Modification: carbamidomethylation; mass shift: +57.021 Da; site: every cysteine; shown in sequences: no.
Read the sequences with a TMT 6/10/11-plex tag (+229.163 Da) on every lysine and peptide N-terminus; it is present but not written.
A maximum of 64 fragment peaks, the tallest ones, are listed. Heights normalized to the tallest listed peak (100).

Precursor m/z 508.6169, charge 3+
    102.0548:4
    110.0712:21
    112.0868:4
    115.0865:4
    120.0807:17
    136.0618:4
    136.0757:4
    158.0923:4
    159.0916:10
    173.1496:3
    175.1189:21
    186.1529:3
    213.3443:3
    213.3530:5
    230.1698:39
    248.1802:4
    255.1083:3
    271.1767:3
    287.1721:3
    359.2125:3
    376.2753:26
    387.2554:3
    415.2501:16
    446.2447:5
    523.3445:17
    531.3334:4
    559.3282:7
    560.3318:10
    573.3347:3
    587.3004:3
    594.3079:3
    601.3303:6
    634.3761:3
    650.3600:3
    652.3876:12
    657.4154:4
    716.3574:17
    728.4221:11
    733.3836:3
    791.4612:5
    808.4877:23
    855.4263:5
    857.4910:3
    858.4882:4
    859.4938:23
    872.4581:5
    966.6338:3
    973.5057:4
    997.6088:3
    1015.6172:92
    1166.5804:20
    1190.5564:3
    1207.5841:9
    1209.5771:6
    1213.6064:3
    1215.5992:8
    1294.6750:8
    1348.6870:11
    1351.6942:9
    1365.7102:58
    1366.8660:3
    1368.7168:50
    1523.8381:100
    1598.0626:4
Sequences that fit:
  GQWDREFK [0.99]
PTMs: only the fixed ones; Formula: C64[13C]8H108N16[15N]2O18; Share of listed intensity explained: 40%; Backbone bonds with an ion: 6 of 7; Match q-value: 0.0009; Source protein: Serpin B13 (SERPINB13, Q9UIV8); Position in protein: 185-192; Organism: Homo sapiens; Measured neutral mass: 1522.829 Da
Peak labels: Imm-E = 102.0548, Imm-R-NH3 = 112.0868, Imm-F = 120.0807, Imm-W = 159.0916, intact tag = 230.1698, y1 = 376.2753, a2 = 387.2554, b2 = 415.2501, y2 = 523.3445, a3 = 573.3347, b3 = 601.3303, y3-H2O = 634.3761, y3 = 652.3876, b4 = 716.3574, y4-NH3 = 791.4612, y4 = 808.4877, b5-NH3 = 855.4263, b5 = 872.4581, parent = 1523.8381

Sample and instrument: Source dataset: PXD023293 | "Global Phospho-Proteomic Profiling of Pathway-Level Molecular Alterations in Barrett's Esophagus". The sample was sourced from Homo sapiens. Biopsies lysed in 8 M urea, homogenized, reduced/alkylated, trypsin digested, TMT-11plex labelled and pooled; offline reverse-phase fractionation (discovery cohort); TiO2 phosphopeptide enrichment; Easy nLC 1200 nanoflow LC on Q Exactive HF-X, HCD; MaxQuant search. Protease for the digest: trypsin. Spectra were acquired on Q Exactive HF-X. The software merged each recognised isotope cluster into one peak at charge 1.